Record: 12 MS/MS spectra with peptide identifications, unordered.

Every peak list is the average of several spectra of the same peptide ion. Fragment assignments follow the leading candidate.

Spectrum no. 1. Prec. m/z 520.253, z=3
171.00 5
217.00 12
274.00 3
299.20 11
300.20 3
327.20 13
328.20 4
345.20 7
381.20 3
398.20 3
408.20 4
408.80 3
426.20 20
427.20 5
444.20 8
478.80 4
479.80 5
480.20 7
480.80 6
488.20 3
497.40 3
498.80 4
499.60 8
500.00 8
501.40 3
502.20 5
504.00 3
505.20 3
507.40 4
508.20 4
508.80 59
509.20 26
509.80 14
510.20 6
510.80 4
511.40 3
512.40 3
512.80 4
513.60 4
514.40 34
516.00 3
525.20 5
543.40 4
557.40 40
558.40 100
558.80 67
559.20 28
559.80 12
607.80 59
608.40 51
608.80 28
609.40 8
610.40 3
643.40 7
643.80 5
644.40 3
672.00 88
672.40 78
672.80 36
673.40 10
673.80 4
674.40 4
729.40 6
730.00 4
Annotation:
m/z 217.00: b2
m/z 274.00: b3
m/z 327.20: b4-H2O
m/z 345.20: b4
m/z 426.20: b5-H2O
m/z 427.20: b5-H2O isotope
m/z 444.20: b5
m/z 508.80: y8++
m/z 514.40: prec-H2O+++
m/z 543.40: b6
m/z 558.40: y9++
m/z 607.80: y10++
m/z 672.00: y12++
Peptide candidates:
- TDGAVVGVQC(+57.02)HYPR | 99%
Order taken from the database: T1-D2, G7-R14

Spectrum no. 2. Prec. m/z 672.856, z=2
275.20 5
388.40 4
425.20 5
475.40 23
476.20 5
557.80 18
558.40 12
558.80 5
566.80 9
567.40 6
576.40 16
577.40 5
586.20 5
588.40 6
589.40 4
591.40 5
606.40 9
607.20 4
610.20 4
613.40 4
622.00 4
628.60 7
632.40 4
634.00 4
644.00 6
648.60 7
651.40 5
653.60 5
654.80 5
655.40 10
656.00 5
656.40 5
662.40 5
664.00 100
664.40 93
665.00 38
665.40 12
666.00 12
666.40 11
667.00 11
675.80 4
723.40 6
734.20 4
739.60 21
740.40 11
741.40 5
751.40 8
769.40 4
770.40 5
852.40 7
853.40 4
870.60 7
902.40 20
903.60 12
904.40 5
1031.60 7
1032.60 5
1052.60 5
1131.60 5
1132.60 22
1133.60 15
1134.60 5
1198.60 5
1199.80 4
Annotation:
m/z 275.20: y2
m/z 388.40: y3
m/z 475.40: y4
m/z 476.20: y4 isotope
m/z 558.40: y5-H2O
m/z 566.80: y9++
m/z 576.40: y5
m/z 577.40: y5 isotope
m/z 588.40: b5-H2O
m/z 606.40: b5
m/z 664.00: prec-H2O++
m/z 739.60: y6
m/z 740.40: y6 isotope
m/z 751.40: b6-H2O
m/z 769.40: b6
m/z 852.40: b7-H2O
m/z 853.40: b7-H2O isotope
m/z 870.60: b7
m/z 902.40: y7
m/z 903.60: y7 isotope
m/z 1031.60: y8
m/z 1032.60: y8 isotope
m/z 1052.60: b9-H2O
m/z 1132.60: y9
m/z 1133.60: y9 isotope
m/z 1198.60: b10
Peptide candidates:
- VLTEYYTSLQK | 99%
Order taken from the database: V1-L2

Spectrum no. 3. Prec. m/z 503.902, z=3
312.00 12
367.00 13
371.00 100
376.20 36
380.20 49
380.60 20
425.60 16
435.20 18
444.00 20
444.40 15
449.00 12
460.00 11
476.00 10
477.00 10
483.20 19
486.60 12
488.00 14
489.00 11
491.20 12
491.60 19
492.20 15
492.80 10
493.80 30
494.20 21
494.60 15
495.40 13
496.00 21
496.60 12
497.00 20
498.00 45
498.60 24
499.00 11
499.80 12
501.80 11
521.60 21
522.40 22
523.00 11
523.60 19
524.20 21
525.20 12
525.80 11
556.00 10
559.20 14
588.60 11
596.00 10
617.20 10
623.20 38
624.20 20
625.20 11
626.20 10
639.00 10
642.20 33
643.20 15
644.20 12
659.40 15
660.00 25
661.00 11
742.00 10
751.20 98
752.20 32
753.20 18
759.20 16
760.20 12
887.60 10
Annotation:
m/z 371.00: b7-H2O++
m/z 376.20: y6++
m/z 380.20: b7++
m/z 425.60: y7++
m/z 444.40: b8++
m/z 493.80: b9++
m/z 498.00: prec-H2O+++
m/z 524.20: y4
m/z 559.20: b5
m/z 623.20: y5
m/z 624.20: y5 isotope
m/z 751.20: y6
m/z 752.20: y6 isotope
m/z 759.20: b7
Peptide candidates:
- VDQDTTVQVDMMK | 90%
Order taken from the database: V1-T5, D10-K13

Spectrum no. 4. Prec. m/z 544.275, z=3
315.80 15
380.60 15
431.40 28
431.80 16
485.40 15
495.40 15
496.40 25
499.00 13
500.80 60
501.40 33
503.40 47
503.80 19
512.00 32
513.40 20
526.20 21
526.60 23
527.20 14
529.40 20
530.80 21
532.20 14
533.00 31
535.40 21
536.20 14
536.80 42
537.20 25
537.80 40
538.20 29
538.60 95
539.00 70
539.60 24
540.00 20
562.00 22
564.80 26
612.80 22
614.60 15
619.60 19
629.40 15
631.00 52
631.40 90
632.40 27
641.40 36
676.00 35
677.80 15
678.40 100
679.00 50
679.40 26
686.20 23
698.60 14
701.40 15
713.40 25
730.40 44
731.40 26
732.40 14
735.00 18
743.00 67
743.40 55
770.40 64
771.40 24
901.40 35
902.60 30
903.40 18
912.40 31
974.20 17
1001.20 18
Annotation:
m/z 431.40: y7++
m/z 500.80: b9++
m/z 503.40: y4
m/z 538.60: prec-H2O+++
m/z 564.80: b10++
m/z 631.40: y5
m/z 632.40: y5 isotope
m/z 641.40: b6
m/z 678.40: b12++
m/z 713.40: y6-NH3
m/z 730.40: y6
m/z 731.40: y6 isotope
m/z 743.00: b13++
m/z 770.40: b7
m/z 771.40: b7 isotope
m/z 901.40: b8
Peptide candidates:
- VQNAVEEMVQNLEK | 90%
Protein match: Protein FAM136A (fam136a, Q6PBU0); Order taken from the database: V1-E6, N11-L12

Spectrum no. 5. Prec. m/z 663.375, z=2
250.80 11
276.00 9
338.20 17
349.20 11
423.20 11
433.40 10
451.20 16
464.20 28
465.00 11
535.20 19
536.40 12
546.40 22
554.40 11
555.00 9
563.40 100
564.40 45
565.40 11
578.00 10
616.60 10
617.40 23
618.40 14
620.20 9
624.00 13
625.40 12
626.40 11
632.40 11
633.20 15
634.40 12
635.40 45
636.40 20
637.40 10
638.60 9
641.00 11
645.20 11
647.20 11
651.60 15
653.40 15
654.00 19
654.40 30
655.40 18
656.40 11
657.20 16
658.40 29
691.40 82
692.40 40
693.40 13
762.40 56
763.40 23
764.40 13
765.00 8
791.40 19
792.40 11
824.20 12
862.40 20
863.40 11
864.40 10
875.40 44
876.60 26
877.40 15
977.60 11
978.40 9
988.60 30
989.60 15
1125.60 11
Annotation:
m/z 338.20: b3
m/z 349.20: y3
m/z 451.20: b4
m/z 464.20: y4
m/z 535.20: y5
m/z 546.40: b5-H2O
m/z 563.40: y11++
m/z 617.40: b6-H2O
m/z 635.40: b6
m/z 636.40: b6 isotope
m/z 654.40: prec-H2O++
m/z 691.40: y7
m/z 762.40: y8
m/z 763.40: y8 isotope
m/z 791.40: b8
m/z 792.40: b8 isotope
m/z 875.40: y9
m/z 876.60: y9 isotope
m/z 977.60: b10
m/z 988.60: y10
m/z 989.60: y10 isotope
m/z 1125.60: y11
Peptide candidates:
- TVHLLAGVADTTK | 99%
Order taken from the database: T1-V2, G7-V8, T11-K13

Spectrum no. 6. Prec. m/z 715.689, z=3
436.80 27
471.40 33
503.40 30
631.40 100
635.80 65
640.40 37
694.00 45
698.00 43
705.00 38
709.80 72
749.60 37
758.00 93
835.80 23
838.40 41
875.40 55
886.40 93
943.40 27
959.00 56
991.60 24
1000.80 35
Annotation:
m/z 436.80: y7++
m/z 471.40: b4
m/z 503.40: y4
m/z 631.40: y5 or b5
m/z 635.80: y11++
m/z 694.00: b12++
m/z 758.00: y13++ or b13++
m/z 838.40: y14++
m/z 875.40: b7
m/z 886.40: b15++
m/z 943.40: y8 or b16++
m/z 959.00: y16++
Peptide candidates:
- VEELC(+57.02)PFPTEALQQELNK | 90%
Protein match: 2-oxoadipate dehydrogenase complex component E1 (dhtkd1, Q5PRA2); Order taken from the database: V1-E2, E3-L4, C5-F7, P8-A11, L16-K18

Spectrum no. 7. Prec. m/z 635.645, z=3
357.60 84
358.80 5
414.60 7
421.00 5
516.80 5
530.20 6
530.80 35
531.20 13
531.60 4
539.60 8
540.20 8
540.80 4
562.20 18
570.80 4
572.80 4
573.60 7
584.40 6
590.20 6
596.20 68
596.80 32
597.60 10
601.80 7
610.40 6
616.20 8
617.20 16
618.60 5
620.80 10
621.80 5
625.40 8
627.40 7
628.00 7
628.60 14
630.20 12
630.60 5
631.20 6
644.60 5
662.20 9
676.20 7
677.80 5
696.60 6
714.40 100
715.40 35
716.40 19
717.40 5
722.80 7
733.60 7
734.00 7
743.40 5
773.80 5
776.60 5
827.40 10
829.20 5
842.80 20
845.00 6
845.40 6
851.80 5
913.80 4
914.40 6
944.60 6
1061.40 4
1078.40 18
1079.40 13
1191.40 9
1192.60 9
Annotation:
m/z 357.60: y6++
m/z 530.80: b9-H2O++
m/z 531.20: y9++
m/z 540.20: b9++
m/z 596.20: b10++ or b5-H2O
m/z 617.20: y5
m/z 714.40: y6
m/z 715.40: y6 isotope
m/z 827.40: y7
m/z 1078.40: b9
m/z 1079.40: b9 isotope
m/z 1191.40: b10
Peptide candidates:
- WIAENETSFLPPVC(+57.02)NK | 90%
Protein match: 3-hydroxyanthranilate 3,4-dioxygenase (haao, Q5U3F8); Order taken from the database: W1-T7, S8-F9, P12-K16

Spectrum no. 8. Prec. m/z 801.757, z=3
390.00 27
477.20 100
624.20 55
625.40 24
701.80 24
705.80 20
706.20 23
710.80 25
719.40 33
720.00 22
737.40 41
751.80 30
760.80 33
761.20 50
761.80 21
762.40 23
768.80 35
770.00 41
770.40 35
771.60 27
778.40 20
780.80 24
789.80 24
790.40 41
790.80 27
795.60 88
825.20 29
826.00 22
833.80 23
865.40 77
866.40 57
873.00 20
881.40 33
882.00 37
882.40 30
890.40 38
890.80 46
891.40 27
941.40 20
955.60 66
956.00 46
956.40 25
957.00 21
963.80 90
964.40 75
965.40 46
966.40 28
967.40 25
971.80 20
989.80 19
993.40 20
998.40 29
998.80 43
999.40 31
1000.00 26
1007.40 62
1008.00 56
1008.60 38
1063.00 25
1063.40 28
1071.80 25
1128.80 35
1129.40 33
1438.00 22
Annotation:
m/z 390.00: y3
m/z 477.20: y4
m/z 624.20: y5
m/z 706.20: y13++
m/z 719.40: b13++
m/z 737.40: y6
m/z 768.80: y21+++
m/z 770.00: b14++
m/z 825.20: b16-H2O++
m/z 833.80: b16++
m/z 865.40: y8
m/z 890.80: b17++
m/z 963.80: b18++
m/z 993.40: b9
m/z 1007.40: b19++
m/z 1071.80: b20++
m/z 1129.40: b21++
Peptide candidates:
- VLHLIDNTSPYALTGAIFSQDK | 90%
Order taken from the database: L2-S9, P10-L13, G15-A16

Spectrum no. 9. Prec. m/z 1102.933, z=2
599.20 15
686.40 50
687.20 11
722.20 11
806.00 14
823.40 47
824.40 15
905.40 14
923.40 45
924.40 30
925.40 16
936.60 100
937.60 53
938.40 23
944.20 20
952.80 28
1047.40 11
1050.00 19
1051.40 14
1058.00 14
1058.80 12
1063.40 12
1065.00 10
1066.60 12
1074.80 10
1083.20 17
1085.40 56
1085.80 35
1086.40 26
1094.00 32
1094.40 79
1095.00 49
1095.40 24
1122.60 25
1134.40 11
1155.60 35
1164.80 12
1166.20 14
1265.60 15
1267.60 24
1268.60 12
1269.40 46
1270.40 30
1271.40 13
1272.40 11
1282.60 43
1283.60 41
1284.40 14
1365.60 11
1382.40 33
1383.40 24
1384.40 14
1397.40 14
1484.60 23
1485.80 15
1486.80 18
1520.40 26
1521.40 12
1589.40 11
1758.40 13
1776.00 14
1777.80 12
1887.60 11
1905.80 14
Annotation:
m/z 599.20: y4
m/z 686.40: y5
m/z 823.40: y6
m/z 824.40: y6 isotope
m/z 905.40: b7-H2O
m/z 923.40: b7
m/z 924.40: b7 isotope
m/z 936.60: y7
m/z 937.60: y7 isotope
m/z 1051.40: y8
m/z 1094.40: prec-H2O++
m/z 1122.60: y9
m/z 1265.60: y10-NH3
m/z 1269.40: b10
m/z 1270.40: b10 isotope
m/z 1282.60: y10
m/z 1283.60: y10 isotope
m/z 1382.40: b11
m/z 1383.40: b11 isotope
m/z 1484.60: y12
Peptide candidates:
- YHEC(+57.02)MSDC(+57.02)ADLHSYFNR | 99%
Order taken from the database: Y1-M5, S6-D7, Y14-R17

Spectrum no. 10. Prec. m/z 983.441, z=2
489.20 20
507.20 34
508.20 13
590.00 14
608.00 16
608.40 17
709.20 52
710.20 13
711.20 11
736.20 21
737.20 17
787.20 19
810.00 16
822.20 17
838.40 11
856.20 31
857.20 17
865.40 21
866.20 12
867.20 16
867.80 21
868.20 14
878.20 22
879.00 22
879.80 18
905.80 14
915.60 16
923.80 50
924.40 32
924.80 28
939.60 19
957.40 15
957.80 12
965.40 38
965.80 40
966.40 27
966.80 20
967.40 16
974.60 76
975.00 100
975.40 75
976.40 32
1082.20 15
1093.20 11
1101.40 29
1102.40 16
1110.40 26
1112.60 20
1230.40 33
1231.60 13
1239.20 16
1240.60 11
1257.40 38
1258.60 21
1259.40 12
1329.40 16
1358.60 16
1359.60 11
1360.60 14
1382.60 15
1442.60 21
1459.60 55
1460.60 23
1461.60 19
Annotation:
m/z 489.20: y5-H2O
m/z 507.20: y5
m/z 508.20: y5 isotope
m/z 608.40: y6
m/z 709.20: y7
m/z 710.20: y7 isotope
m/z 736.20: b7
m/z 856.20: y8
m/z 857.20: y8 isotope
m/z 865.40: b8
m/z 974.60: prec-H2O++
m/z 1101.40: y10
m/z 1102.40: y10 isotope
m/z 1110.40: b10
m/z 1230.40: y11
m/z 1231.60: y11 isotope
m/z 1257.40: b11
m/z 1258.60: b11 isotope
m/z 1329.40: y12
m/z 1358.60: b12
m/z 1359.60: b12 isotope
m/z 1442.60: b13-NH3
m/z 1459.60: b13
m/z 1460.60: b13 isotope
Peptide candidates:
- YIGMTAVENMFTTGGC(+57.02)LT | 90%
Order taken from the database: Y1-A6, N9-M10, G14-T18

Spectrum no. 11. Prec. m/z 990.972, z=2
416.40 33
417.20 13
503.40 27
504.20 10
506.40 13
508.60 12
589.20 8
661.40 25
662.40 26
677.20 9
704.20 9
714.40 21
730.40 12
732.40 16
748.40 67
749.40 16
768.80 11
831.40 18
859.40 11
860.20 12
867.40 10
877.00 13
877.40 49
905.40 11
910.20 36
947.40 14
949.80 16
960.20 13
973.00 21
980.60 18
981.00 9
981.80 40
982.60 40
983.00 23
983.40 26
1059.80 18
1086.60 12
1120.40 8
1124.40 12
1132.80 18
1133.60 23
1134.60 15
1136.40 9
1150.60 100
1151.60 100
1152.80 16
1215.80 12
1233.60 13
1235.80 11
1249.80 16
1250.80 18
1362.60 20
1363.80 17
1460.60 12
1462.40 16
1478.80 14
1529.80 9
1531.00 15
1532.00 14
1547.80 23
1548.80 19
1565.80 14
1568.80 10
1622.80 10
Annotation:
m/z 416.40: y4
m/z 417.20: y4 isotope
m/z 503.40: y5
m/z 504.20: y5 isotope
m/z 661.40: y7
m/z 714.40: b7-H2O
m/z 730.40: y8-H2O
m/z 732.40: b7
m/z 748.40: y8
m/z 749.40: y8 isotope
m/z 831.40: b8
m/z 859.40: y9-H2O
m/z 877.40: y9
m/z 981.80: prec-H2O++
m/z 1086.60: b10-H2O
m/z 1133.60: y11-NH3
m/z 1134.60: y11-NH3 isotope
m/z 1150.60: y11
m/z 1233.60: b11
m/z 1249.80: y12
m/z 1362.60: y13
m/z 1460.60: b14-H2O
m/z 1478.80: b14
m/z 1547.80: b15-H2O
m/z 1548.80: b15-H2O isotope
m/z 1565.80: b15
m/z 1622.80: y15
Peptide candidates:
- VGSDIM(+15.99)LVC(+57.02)LESGTSPSGR | 99%
Order taken from the database: V1-D4, I5-M6, C9-L10, G13-T14, P16-R19

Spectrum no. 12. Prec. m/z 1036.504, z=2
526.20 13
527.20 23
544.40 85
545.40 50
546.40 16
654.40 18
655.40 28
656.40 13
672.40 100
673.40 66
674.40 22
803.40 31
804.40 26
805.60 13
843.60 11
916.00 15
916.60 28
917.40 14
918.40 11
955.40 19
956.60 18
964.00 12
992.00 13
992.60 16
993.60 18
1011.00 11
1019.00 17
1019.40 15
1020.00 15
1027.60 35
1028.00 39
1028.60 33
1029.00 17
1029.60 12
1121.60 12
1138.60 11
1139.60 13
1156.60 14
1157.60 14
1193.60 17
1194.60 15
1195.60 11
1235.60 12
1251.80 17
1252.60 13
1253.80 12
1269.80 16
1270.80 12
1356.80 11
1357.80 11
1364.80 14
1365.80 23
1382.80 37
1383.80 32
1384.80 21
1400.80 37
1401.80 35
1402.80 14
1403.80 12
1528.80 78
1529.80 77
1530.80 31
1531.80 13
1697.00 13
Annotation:
m/z 544.40: b5 or y6
m/z 654.40: y7-H2O
m/z 655.40: y7-NH3
m/z 656.40: y7-NH3 isotope
m/z 672.40: y7
m/z 803.40: y8
m/z 916.60: y9
m/z 917.40: y9 isotope
m/z 993.60: b9
m/z 1027.60: prec-H2O++
m/z 1138.60: b10-H2O
m/z 1139.60: b10-NH3
m/z 1156.60: b10
m/z 1193.60: y11
m/z 1194.60: y11 isotope
m/z 1251.80: b11-H2O
m/z 1269.80: b11
m/z 1270.80: b11 isotope
m/z 1356.80: y12
m/z 1357.80: y12 isotope
m/z 1382.80: b12-H2O
m/z 1383.80: b12-H2O isotope
m/z 1400.80: b12
m/z 1401.80: b12 isotope
m/z 1528.80: y14
m/z 1529.80: y14 isotope
m/z 1697.00: b15
Peptide candidates:
- SLIETATYNYIMKPADNGA | 99%
Order taken from the database: S1-T5, A6-T7, K13-A15, D16-A19

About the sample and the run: The sample material stems from Danio rerio. Fragmented by CID. Expect fragment mass errors of up to 0.5 m/z.